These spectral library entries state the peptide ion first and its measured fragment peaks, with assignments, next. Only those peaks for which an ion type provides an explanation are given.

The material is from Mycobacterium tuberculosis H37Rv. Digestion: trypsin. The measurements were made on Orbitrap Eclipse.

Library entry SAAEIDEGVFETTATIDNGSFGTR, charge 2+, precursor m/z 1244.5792
-----
120.081 / 9 (immonium F)
131.081 / 17 (a2)
159.076 / 27 (b2)
175.119 / 18 (y1)
201.087 / 39 (int AE)
215.138 / 9 (int TI)
230.114 / 32 (b3)
245.078 / 16 (int DE)
272.125 / 13 (int AAE)
302.098 / 18 (int DEG)
314.170 / 9 (int AEI)
331.164 / 9 (a4)
333.188 / 11 (y3)
341.146 / 15 (b4-H2O)
359.157 / 41 (b4)
463.230 / 11 (y4-NH3)
480.255 / 15 (y4)
587.269 / 9 (b6)
624.312 / 39 (y6)
721.325 / 10 (y7-NH3)
738.355 / 100 (y7)
755.325 / 10 (b8-H2O)
836.349 / 9 (y8-NH3)
853.381 / 35 (y8)
966.460 / 18 (y9)
1067.512 / 25 (y10)
1138.550 / 23 (y11)
1239.597 / 28 (y12)
1340.646 / 31 (y13)
1469.695 / 13 (y14)
1470.688 / 14 (y14 iso1)
1616.753 / 11 (y15)
1617.750 / 14 (b16-H2O)
-----
Match confidence: 99%

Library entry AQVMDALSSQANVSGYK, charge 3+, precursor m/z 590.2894
-----
129.102 / 33 (y1-H2O)
136.076 / 37 (immonium Y)
147.113 / 28 (y1)
183.077 / 35 (b2-NH3)
200.104 / 61 (b2)
200.140 / 35 (int QV-CO)
201.124 / 47 (int LS)
228.135 / 26 (int QV)
299.173 / 25 (b3)
318.114 / 22 (int MDA)
367.200 / 23 (y3)
454.233 / 59 (y4)
553.308 / 21 (y5)
616.281 / 24 (b6)
667.348 / 56 (y6)
738.385 / 100 (y7)
849.424 / 28 (y16++)
866.442 / 22 (y8)
953.482 / 33 (y9)
1040.510 / 44 (y10)
-----
Match confidence: 99%

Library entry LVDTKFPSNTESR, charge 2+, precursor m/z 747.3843
-----
158.092 / 11 (y1-NH3)
175.119 / 66 (y1)
185.165 / 23 (a2)
213.160 / 13 (b2)
230.150 / 11 (int TK)
262.151 / 11 (y2)
300.193 / 19 (a3)
328.187 / 11 (b3)
429.237 / 7 (b4)
492.243 / 8 (y4)
686.389 / 7 (b6-H2O)
704.395 / 16 (b6)
790.371 / 100 (y7)
920.410 / 7 (y8-NH3)
937.440 / 65 (y8)
1065.529 / 15 (y9)
1281.614 / 11 (y11)
-----
Match confidence: 99%

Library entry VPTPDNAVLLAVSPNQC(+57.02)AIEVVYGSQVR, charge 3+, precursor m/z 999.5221
-----
175.119 / 20 (y1)
212.103 / 12 (int PN)
340.163 / 29 (int PNQ)
427.194 / 9 (int SPNQ)
454.250 / 13 (y8++)
489.280 / 14 (y4)
497.239 / 13 (int PDNAV)
546.302 / 66 (y5)
571.232 / 11 (int PNQC(+57.02)A)
678.317 / 11 (b7-NH3)
695.338 / 27 (b7)
709.366 / 78 (y6)
794.416 / 31 (b8)
808.433 / 82 (y7)
860.431 / 16 (y15++)
907.496 / 98 (b9)
1020.573 / 30 (b10)
1036.544 / 100 (y9)
1091.609 / 44 (b11)
1149.627 / 59 (y10)
1190.674 / 38 (b12)
1220.665 / 48 (y11)
1259.703 / 16 (b13-H2O)
1277.705 / 12 (b13)
1380.696 / 26 (y12)
-----
Match confidence: 99%